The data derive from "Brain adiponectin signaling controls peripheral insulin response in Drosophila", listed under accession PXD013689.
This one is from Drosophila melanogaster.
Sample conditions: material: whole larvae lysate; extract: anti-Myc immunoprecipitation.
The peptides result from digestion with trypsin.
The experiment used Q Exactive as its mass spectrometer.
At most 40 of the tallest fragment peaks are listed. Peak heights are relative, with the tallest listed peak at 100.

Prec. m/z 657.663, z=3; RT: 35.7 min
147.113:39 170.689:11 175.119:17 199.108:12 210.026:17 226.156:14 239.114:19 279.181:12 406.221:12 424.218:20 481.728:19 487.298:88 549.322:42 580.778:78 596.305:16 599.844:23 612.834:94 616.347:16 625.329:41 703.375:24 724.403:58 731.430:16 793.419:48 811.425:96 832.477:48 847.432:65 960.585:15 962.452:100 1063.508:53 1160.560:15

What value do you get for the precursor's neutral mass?
Using (m/z − 1.00728) × 3, the mass is 1969.967 Da.

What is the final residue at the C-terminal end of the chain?
Residue: arginine (R).

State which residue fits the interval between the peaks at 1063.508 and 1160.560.
Taking the difference yields 97.052, in agreement with proline (P), residue mass 97.053.

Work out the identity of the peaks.
175.119 y1 +R | 487.298 y4 +PSK | 616.347 y5 +E | 703.375 y6 +S | 847.432 y8 +GS | 424.218 y8 2+ | 962.452 y9 +N[Deamidated] | 481.728 y9 2+ | 1063.508 y10 +T | 1160.560 y11 +P | 580.778 y11 2+ | 226.156 b2 +KP | 625.329 b6 | 724.403 b7 +V | 811.425 b8 +S | 406.221 b8 2+ | 279.181 b3-H2O | 793.419 b8-H2O | 199.108 int PT | 596.305 int PAAQEV

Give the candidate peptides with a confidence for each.
KPAAQEVSPTN[Deamidated]GSSEPSKR (confidence 0.99)

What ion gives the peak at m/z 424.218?
Peak m/z 424.218 -> y8 2+: the last 8 residues (GSSEPSKR), charge 2+.

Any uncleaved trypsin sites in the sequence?
Yes, 1: after K18.

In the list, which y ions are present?
y1, y4, y5, y6, y8, y9, y10 and y11.

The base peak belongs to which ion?
What appears at m/z 962.452 is y9, namely the last 9 residues (NGSSEPSKR), charge 1+.